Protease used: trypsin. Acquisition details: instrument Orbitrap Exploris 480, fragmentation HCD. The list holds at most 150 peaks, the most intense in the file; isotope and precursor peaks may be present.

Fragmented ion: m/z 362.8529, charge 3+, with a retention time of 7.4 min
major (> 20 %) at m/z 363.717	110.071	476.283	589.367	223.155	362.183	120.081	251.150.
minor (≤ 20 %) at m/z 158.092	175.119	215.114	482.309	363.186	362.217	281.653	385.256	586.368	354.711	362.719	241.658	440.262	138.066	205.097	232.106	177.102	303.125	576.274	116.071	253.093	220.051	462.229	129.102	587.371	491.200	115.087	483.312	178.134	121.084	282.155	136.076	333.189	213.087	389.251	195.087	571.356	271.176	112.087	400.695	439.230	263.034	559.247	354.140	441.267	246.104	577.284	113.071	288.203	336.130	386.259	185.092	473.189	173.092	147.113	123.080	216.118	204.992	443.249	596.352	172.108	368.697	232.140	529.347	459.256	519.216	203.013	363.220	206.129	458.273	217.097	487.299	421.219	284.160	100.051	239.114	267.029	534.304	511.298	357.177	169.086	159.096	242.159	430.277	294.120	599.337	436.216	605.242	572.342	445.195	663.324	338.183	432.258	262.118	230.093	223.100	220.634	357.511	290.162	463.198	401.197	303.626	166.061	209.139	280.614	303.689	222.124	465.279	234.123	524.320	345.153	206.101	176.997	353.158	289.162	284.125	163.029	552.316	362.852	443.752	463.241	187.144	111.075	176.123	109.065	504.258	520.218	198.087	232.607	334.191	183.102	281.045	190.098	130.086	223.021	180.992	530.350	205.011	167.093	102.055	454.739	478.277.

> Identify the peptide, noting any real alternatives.
#1 DHTHNPPIR [0.99]

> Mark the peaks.
imm(H) 110.07 | y1-NH3 158.09 | y1 175.12 | y4 482.31 | y3 385.26 | y4²⁺ 241.66 | b5²⁺ 303.13 | b2 253.09 | b4 491.20 | y4 iso1 483.31 | y2-NH3 271.18 | imm(R-NH3) 112.09 | b3 354.14 | b4²⁺ 246.10 | y2 288.20 | b3-H2O 336.13 | y3 iso1 386.26 | b4-H2O 473.19 | y5 596.35 | p-NH3³⁺ 357.18 | y1-NH3 iso1 159.10 | y4²⁺ iso1 242.16 | b5-H2O²⁺ 294.12 | b5 605.24 | p-NH3³⁺ iso1 357.51 | b5²⁺ iso1 303.63 | y4-NH3 465.28 | internal THN 353.16 | p³⁺ 362.85 | imm(H) iso1 111.08 | y1 iso1 176.12

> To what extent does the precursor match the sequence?
Since the calculated m/z is 362.8528, the error works out to +0.2 ppm.

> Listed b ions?
b2, b3, b4 and b5.